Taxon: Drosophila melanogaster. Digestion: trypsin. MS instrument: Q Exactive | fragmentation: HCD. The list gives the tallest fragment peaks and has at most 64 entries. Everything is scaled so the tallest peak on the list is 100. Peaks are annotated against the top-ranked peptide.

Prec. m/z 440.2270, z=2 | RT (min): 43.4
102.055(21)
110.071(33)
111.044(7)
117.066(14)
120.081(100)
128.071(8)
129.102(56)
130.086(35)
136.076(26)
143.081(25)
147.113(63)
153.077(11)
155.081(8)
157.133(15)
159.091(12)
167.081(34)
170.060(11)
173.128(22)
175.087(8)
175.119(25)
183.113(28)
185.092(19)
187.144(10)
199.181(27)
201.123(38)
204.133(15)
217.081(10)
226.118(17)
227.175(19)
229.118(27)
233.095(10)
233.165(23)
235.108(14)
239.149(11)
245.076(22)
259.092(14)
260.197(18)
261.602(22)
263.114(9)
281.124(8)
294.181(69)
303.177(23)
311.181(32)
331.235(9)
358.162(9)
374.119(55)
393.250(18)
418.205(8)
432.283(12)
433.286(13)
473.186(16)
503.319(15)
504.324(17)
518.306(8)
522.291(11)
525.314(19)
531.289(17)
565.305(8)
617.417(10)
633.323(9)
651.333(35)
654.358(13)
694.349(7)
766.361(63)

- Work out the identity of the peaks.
  y_1 +K at 147.113, y_2 +F at 294.181, y_3 +V at 393.250, y_4 +E at 522.291, y_5 +E at 651.333, y_6 +D at 766.361, b_2 +LD at 229.118, b_3 +E at 358.162, y_1-18 at 129.102, y_1-17 at 130.086, y_5-18 at 633.323, a_2 at 201.123, internal DEE at 374.119, internal DEEV at 473.186, imm(E) at 102.055, imm(F) at 120.081

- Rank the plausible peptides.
  LDEEVFK (confident, 99%)